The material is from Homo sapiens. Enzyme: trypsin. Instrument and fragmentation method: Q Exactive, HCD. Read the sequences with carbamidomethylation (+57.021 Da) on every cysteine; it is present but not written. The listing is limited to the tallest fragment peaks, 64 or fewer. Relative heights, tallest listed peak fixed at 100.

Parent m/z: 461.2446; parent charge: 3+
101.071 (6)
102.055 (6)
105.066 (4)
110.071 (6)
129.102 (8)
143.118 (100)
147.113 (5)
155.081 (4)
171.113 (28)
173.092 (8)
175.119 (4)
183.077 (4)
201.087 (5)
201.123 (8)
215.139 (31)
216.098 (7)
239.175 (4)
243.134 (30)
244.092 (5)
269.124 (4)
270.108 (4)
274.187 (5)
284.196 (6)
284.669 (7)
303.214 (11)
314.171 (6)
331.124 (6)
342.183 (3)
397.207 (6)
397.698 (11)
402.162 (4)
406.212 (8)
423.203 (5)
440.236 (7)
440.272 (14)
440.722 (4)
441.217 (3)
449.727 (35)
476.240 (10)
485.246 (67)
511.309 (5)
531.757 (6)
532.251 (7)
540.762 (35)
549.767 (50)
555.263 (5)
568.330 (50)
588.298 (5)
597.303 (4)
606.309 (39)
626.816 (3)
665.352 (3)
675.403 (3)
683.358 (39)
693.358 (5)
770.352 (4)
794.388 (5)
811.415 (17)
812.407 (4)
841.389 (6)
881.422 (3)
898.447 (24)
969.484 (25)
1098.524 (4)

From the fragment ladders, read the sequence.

Precursor record: m/z 461.2446 | charge 3+ | neutral mass 1380.712 Da.

y ladder, read from the C-terminal end, beginning with water plus a proton (19.018):
y1 147.113: +128.095 = K
y2 303.214: +156.101 = R
y3 440.272: +137.058 = H
y4 511.309: +71.037 = A
y5 568.330: +57.021 = G
y6 683.358: +115.028 = D
y7 811.415: +128.057 = Q
y8 898.447: +87.032 = S
y9 969.484: +71.037 = A
y10 1098.524: +129.040 = E
Last y ion to whole peptide (MH+): 283.20 = a gap that this step does not resolve

For the b series, read from the N-terminus and start from a proton (1.007):
b2 171.113: +170.106 = possibly A + V, or G + L/I (order not shown)
b3 284.196: +113.083 = L/I

These singly charged ions give only part of the sequence: <gap 170.106>LEASQDGAHRK. L stands for leucine or isoleucine, which have the same mass.

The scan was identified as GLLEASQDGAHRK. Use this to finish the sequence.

170.106 Da is GL, whose residues add up to 170.106.
Whole peptide: calculated 1380.711 Da, measured 1380.712.

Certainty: 99%
Peak assignments: imm. Q = 101.071; imm. E = 102.055; imm. H = 110.071; y1-H2O = 129.102; a2 = 143.118; y1 = 147.113; b2 = 171.113; int EA-CO = 173.092; int EA-H2O = 183.077; int EA = 201.087; int LE-CO = 215.139; int SQ = 216.098; int LE = 243.134; int QD = 244.092; b3 = 284.196; y5^2 = 284.669; y2 = 303.214; int LEA = 314.171; int SQD = 331.124; y6^2 = 342.183; y7-H2O^2 = 397.207; y7-NH3^2 = 397.698; int ASQD = 402.162; y7^2 = 406.212; y3 = 440.272; y8-H2O^2 = 440.722; y8-NH3^2 = 441.217; y8^2 = 449.727; y9-H2O^2 = 476.240; y9^2 = 485.246; y4 = 511.309; y10-H2O^2 = 540.762; y10^2 = 549.767; y5 = 568.330; y11-H2O^2 = 597.303; y11^2 = 606.309; y6-H2O = 665.352; y6 = 683.358; y7-NH3 = 794.388; y7 = 811.415; y8-NH3 = 881.422; y8 = 898.447; y9 = 969.484; y10 = 1098.524